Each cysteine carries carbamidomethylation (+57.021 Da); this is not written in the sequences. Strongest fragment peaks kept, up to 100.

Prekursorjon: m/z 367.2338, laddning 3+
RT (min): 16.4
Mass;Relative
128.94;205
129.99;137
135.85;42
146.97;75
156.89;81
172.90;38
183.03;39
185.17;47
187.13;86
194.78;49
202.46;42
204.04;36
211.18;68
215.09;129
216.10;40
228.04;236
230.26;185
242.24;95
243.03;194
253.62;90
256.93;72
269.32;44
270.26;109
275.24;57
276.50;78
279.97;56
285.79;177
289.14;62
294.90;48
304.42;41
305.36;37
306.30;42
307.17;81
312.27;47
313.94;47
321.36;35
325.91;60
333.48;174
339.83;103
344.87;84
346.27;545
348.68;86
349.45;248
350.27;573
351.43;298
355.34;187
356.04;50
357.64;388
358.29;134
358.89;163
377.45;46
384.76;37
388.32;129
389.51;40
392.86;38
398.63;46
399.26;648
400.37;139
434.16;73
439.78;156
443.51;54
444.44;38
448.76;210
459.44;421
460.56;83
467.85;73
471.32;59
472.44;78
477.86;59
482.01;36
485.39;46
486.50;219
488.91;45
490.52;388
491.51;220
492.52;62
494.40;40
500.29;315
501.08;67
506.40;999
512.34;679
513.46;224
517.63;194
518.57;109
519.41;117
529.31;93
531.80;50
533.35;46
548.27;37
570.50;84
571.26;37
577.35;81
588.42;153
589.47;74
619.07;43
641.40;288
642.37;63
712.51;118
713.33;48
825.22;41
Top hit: RIELEALKK
Probability: 0.99
Formula: C49H90N14O14
Calculated mass: 1098.6761 Da
Explained intensity: 26%
Backbone bonds with an ion: 6 of 8
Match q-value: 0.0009
Observed mass: 1098.680 Da
Residues the ladder does not order: R1-I2
Fragment ions: 230.26 y4++; 242.24 a2; 270.26 b2; 275.24 y2; 388.32 y3; 389.51 y3 isotope; 399.26 b3; 400.37 b3 isotope; 459.44 y4; 460.56 y4 isotope; 512.34 b4; 513.46 b4 isotope; 588.42 y5; 589.47 y5 isotope; 641.40 b5; 642.37 b5 isotope; 712.51 b6; 713.33 b6 isotope

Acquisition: Proteins were cut into peptides with trypsin. Fragmentation = CID. Low-resolution MS/MS; allow 0.5 m/z on fragment masses.